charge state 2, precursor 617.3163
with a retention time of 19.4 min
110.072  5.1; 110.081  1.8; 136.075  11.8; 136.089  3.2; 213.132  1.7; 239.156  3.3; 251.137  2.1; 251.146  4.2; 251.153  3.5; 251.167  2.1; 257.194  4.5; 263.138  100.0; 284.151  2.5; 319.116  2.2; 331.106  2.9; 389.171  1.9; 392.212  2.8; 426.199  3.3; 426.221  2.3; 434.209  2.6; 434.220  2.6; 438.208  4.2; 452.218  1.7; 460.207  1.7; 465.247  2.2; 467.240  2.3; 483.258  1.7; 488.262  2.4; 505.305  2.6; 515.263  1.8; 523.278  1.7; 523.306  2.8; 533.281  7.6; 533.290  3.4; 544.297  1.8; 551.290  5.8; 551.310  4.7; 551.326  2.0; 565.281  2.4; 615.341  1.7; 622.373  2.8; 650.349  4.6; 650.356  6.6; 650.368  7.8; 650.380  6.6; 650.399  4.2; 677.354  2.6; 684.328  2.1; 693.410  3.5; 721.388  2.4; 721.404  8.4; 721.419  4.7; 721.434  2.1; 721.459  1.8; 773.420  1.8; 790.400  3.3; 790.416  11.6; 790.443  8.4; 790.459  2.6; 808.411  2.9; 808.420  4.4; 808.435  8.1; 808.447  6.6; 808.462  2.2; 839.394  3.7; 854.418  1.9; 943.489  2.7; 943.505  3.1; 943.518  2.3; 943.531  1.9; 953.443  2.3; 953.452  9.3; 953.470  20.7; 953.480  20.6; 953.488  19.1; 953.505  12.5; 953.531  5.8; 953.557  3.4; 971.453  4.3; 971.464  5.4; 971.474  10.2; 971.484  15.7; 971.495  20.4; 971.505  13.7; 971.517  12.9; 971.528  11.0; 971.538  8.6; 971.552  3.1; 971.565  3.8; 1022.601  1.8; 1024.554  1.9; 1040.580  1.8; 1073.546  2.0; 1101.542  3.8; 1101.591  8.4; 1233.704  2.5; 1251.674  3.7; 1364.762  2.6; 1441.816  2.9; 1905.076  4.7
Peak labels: 263.14: y2 +PF; 426.20: y3 +Y; 251.15: b2 +LH; 452.22: b5 +GGS; 551.29: b6 +V; 650.37: b7 +V; 721.40: b8 +A; 808.44: b9 +S; 971.50: b10 +Y; 434.22: b5-H2O; 533.28: b6-H2O; 790.42: b9-H2O; 953.48: b10-H2O; 943.51: a10; 110.07: Imm-H; 136.08: Imm-Y
Best candidate: LHGGSVVASYPF
Probability: 0.99
Modifications: none
Elemental formula: C58H84N14O16
Share of listed intensity explained: 38%
From protein: Carboxypeptidase D (CPD, O75976)
Location: 256-267
Organism: Homo sapiens
Neutral mass: 1232.618 Da

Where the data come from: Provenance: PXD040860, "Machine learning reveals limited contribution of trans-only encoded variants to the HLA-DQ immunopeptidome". Sample from Homo sapiens. The sample: run type: fraction series; strain: IHW09090; material: HLA-homozygous B lymphoblastoid cells; medium: RPMI with 15% fetal bovine serum and sodium pyruvate; extract: HLA-DQ-bound peptides (SPVL3 antibody affinity eluate); fraction: RP-HPLC fraction 22. The peptides were measured without protease digestion. Recorded on TripleTOF 5600.